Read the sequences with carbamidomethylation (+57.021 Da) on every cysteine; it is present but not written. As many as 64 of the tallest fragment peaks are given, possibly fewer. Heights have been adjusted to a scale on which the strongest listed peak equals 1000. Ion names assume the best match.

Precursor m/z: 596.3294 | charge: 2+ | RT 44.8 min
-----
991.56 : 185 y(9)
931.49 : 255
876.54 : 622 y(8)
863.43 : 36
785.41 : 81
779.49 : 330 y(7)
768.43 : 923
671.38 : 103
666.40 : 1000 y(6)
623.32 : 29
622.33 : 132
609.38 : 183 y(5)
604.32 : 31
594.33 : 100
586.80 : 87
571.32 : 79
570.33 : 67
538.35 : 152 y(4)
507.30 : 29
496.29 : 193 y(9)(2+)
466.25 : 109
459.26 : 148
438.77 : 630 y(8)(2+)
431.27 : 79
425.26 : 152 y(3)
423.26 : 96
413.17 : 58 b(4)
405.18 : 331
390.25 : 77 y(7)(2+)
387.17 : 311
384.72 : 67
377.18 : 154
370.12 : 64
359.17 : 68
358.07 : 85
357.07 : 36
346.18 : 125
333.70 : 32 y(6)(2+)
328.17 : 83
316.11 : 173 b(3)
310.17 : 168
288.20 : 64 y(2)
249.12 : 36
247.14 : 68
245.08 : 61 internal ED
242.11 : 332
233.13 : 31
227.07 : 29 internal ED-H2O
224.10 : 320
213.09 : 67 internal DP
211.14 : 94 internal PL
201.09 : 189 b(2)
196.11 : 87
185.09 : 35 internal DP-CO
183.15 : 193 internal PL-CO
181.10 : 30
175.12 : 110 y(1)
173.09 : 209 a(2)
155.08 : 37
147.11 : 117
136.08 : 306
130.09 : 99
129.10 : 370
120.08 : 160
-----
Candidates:
- AEDPLGAIHLR (99%)
Formula: C52H86N16O16 | Error: +2.9 ppm | Explained intensity: 45% | Bond coverage: 9 of 10 | From protein: Pleckstrin (PLEK, P08567) | Location: 283-293 | Order not fixed by the main ion series: A1-E2

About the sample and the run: Sample from Homo sapiens. The peptide ions were fragmented by HCD.